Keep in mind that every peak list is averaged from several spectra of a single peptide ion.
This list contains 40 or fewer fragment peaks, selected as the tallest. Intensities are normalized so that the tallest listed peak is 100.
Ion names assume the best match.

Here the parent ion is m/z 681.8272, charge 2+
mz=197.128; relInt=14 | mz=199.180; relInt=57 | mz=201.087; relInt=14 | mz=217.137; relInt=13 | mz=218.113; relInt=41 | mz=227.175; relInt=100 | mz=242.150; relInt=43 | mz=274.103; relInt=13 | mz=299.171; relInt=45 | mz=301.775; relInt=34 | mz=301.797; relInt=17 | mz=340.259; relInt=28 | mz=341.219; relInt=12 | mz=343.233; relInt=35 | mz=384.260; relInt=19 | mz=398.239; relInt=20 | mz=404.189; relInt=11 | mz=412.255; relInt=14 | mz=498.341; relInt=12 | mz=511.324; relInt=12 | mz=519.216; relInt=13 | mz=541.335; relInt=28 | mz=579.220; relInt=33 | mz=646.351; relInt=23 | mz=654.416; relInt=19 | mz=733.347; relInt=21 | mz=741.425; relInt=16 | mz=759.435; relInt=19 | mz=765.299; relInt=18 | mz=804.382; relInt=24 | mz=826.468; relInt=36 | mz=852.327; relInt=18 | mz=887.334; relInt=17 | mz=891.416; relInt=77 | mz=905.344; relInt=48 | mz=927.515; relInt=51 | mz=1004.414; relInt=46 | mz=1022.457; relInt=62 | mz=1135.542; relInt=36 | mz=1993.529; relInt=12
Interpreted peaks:
299.17	b(3)
242.15	b(2)
218.11	y(2)
579.22	y(6)
398.24	int. QGIV
384.26	a(4)
765.30	y(7)
852.33	y(8)
412.26	b(4)
201.09	y(2)-NH3
511.32	b(5)
Ranked matches:
* LQGIVSWGSGC[+57.0215]AQ (prob. 99%)
PTMs: carbamidomethylation on C11
Formula: C58H91N17O19S
Calculated mass: 1361.6398 Da
Bond coverage: 7 of 12
Order not shown by the fragments: L1-Q2, G8-C11, A12-Q13

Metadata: This one is from Escherichia coli. The method of fragmentation was HCD.